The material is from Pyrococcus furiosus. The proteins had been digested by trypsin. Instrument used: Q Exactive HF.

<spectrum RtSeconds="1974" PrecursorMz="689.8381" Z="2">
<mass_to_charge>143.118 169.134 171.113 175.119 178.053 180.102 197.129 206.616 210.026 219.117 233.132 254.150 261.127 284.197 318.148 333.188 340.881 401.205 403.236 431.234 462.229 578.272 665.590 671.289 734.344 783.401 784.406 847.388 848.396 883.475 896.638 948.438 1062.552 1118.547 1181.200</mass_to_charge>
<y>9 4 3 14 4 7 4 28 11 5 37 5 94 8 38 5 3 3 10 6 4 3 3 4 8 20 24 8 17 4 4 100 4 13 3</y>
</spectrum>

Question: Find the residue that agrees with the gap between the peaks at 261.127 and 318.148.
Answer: The gap is 57.021, which matches glycine (G), residue mass 57.021.

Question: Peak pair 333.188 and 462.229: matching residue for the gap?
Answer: Difference 129.041, in line with glutamate (E) (residue mass 129.043).

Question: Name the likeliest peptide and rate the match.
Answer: M(+15.99)LGIPYPEESAR
Estimated confidence: 99%

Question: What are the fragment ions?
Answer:
mz,ion
175.119,y1
333.188,y3
462.229,y4
948.438,y8
1118.547,y10
261.127,b2
318.148,b3
431.234,b4
197.129,b2-CH4SO
254.150,b3-CH4SO
233.132,a2
403.236,a4
143.118,int LG-CO
171.113,int LG
284.197,int LGI

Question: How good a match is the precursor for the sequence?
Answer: The error is +1.3 ppm relative to the theoretical m/z of 689.8372.

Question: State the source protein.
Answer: Proline--tRNA ligase (proS, Q8U1C4), residues 445 to 456.